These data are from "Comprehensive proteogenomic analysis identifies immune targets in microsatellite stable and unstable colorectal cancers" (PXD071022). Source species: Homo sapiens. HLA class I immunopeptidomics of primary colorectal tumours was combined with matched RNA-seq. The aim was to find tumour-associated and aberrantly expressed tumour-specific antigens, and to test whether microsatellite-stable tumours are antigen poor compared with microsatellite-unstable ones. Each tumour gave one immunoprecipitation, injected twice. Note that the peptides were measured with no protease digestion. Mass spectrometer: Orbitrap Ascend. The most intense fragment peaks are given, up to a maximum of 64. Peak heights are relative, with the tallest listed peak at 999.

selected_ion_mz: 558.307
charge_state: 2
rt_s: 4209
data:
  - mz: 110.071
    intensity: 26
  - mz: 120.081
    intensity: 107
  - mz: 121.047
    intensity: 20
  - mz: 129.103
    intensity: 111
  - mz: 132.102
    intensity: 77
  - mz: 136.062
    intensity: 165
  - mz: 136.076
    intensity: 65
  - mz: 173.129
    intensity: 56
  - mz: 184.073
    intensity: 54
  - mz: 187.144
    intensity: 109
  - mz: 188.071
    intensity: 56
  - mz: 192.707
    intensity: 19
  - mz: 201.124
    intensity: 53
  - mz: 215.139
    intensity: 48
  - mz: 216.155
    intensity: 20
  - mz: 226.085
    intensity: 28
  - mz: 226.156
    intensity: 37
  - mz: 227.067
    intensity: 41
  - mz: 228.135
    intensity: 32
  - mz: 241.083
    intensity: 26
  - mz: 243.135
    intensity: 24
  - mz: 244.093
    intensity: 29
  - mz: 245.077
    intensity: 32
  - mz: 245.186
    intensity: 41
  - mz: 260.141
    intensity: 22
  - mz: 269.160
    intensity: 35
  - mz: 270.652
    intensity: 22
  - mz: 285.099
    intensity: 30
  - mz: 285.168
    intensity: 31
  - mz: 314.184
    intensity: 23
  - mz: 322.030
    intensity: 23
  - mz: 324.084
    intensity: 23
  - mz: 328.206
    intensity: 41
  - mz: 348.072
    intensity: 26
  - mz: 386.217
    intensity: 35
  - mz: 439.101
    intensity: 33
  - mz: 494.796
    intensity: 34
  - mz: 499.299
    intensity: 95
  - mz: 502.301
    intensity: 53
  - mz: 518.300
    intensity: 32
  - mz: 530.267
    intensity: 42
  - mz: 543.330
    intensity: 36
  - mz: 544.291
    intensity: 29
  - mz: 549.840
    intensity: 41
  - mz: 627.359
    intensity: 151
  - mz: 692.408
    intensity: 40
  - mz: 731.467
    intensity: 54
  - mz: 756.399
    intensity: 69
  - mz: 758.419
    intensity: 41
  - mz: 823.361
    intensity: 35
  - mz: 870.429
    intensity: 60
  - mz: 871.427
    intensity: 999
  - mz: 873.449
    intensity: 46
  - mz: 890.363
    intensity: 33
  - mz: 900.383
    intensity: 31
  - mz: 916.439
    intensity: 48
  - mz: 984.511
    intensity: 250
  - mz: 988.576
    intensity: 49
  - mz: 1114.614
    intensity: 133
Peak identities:
132.10 → y1+
187.14 → TL-CO internal
215.14 → TL internal
227.07 → ED-H2O internal
245.08 → ED internal
245.19 → y2+
285.17 → b2+
314.18 → b5++
386.22 → b3+
499.30 → b4+
627.36 → b5+
756.40 → b6+
871.43 → b7+
984.51 → b8+
Leading candidate: RQTLQEDLL (99%)
Share of listed intensity explained: 50%; Bond coverage: 7 of 8; Source protein: DNA mismatch repair protein Msh2 (MSH2, P43246); Taxon: Homo sapiens; Observed mass: 1114.599 Da